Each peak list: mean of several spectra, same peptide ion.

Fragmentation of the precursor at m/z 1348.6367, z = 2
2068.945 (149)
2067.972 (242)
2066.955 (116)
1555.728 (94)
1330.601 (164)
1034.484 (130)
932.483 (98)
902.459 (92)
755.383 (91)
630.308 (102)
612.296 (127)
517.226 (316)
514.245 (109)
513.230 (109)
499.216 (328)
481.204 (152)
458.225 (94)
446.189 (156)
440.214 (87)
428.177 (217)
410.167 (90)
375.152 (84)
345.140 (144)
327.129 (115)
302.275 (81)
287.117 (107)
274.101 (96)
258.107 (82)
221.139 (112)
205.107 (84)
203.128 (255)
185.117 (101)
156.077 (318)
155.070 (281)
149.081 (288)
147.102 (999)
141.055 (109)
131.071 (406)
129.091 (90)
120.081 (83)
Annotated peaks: b6-H2O = 499.216 | y1 = 156.077 | b6 = 517.226 | y19 M+1 = 2067.972 | b5-H2O = 428.177 | b5 = 446.189 | y19 M+2 = 2068.945 | SADA internal = 345.140 | b7-H2O = 612.296 | y19 = 2066.955 | PGGSVD internal = 513.230 | y2 = 287.117 | b7 = 630.308 | SAD internal = 274.101 | y8 = 902.459 | y7 = 755.383 | TSAD internal = 375.152 | imm(F) = 120.081 | ADA internal = 258.107
Proposed sequence: ATSADAIPGGSVDYDNFLFNAGLLMH
Estimated confidence: strong
Modified residues: none; Calculated mass: 2695.2588 Da; Bonds covered: 7 of 25

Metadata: Sample species: Escherichia coli. The fragmentation method was HCD.